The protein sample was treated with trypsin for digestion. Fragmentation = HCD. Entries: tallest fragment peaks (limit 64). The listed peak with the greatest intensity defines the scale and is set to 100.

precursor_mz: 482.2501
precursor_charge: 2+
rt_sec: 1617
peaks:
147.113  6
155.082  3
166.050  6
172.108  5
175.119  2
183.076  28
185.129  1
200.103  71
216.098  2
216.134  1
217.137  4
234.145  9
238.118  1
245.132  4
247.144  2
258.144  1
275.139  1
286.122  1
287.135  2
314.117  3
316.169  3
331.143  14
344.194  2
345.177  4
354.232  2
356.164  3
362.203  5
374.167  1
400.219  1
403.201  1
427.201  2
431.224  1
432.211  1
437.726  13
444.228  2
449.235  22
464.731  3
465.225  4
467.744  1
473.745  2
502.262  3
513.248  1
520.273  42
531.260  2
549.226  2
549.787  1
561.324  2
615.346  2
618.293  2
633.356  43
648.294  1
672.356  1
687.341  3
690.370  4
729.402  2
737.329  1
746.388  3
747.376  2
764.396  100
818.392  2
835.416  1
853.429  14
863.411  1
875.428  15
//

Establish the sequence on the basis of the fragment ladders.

From precursor m/z 482.2501 and charge 2+, the neutral mass comes to 962.486 Da.

Stepping through the y ions from the C-terminus, beginning from water plus a proton (19.018):
y1 147.113: +128.095 = K
y2 234.145: +87.032 = S
y3 362.203: +128.058 = Q
y4 449.235: +87.032 = S
y5 520.273: +71.038 = A
y6 633.356: +113.083 = L/I
y7 764.396: +131.040 = M
Step from the final y ion to the whole peptide (MH+): 199.10 = perhaps A + Q (order unknown)

b series, N-terminal end first, starting from the mass of a proton (1.007):
b2 200.103: +199.096 = perhaps A + Q (order unknown)
b3 331.143: +131.040 = M
b4 444.228: +113.085 = L/I

Putting the steps together: (199.096 Da)MLASQSK. This is not a full sequence. Any L could be I.

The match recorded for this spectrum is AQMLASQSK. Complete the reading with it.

199.096 Da is AQ, whose residues add up to 199.096.
Calculated mass 962.486 Da; observed 962.486 Da.

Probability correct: 99%
Fragment assignments:
147.113 y1
234.145 y2
362.203 y3
449.235 y4
520.273 y5
633.356 y6
764.396 y7
200.103 b2
331.143 b3
444.228 b4
216.134 y2-H2O
344.194 y3-H2O
345.177 y3-NH3
431.224 y4-H2O
432.211 y4-NH3
502.262 y5-H2O
615.346 y6-H2O
746.388 y7-H2O
747.376 y7-NH3
875.428 y8-NH3
437.726 y8-H2O^2
183.076 b2-NH3
314.117 b3-NH3
427.201 b4-NH3
172.108 a2
185.129 internal LA
216.098 internal SQ
217.137 internal ML-CO
245.132 internal ML
287.135 internal ASQ
316.169 internal MLA
374.167 internal ASQS
400.219 internal LASQ
403.201 internal MLAS